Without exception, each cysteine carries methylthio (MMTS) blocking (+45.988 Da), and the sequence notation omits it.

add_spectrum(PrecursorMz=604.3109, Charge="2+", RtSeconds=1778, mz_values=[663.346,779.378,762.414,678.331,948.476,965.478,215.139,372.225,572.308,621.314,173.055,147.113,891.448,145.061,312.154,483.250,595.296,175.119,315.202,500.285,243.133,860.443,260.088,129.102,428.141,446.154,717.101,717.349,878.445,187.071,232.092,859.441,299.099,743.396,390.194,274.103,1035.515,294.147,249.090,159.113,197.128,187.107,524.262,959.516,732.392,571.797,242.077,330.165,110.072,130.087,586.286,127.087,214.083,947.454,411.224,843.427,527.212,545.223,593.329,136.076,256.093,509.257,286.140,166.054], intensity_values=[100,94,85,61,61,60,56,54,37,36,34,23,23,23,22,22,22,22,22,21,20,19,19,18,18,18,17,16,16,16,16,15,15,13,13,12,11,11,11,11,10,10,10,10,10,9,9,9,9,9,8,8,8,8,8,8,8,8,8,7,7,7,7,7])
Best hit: EISVTGPPHDR (high)
Chemical formula: C51H82N16O18; Mass error: +6.6 ppm; Explained intensity: 36%; Source protein: Interferon-induced, double-stranded RNA-activated protein kinase (Eif2ak2, Q63184); Location: 28-38; Precursor neutral mass: 1206.607 Da
Interpreted peaks:
175.119  y1 +R
524.262  y4 +PHD
621.314  y5 +P
678.331  y6 +G
779.378  y7 +T
390.194  y7^2
878.445  y8 +V
965.478  y9 +S
483.250  y9^2
243.133  b2 +EI
330.165  b3 +S
860.443  y8-18
312.154  b3-18
411.224  b4-18
215.139  a2
595.296  precursor-18^2
110.072  immonium H

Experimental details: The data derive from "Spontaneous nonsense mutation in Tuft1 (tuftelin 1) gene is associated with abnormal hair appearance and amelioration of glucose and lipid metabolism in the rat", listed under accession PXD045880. This one is from Rattus norvegicus. The study asks how a spontaneous nonsense mutation in the Tuft1 gene, found in the BXH6 recombinant inbred rat strain, affects glucose and lipid metabolism. Liver proteomes of four wild-type and four Tuft1 mutant BXH6 rats were compared by label-free DDA proteomics. Protein digestion was performed with trypsin. The measurements used Orbitrap Exploris 480 as the mass spectrometer and HCD for fragmentation.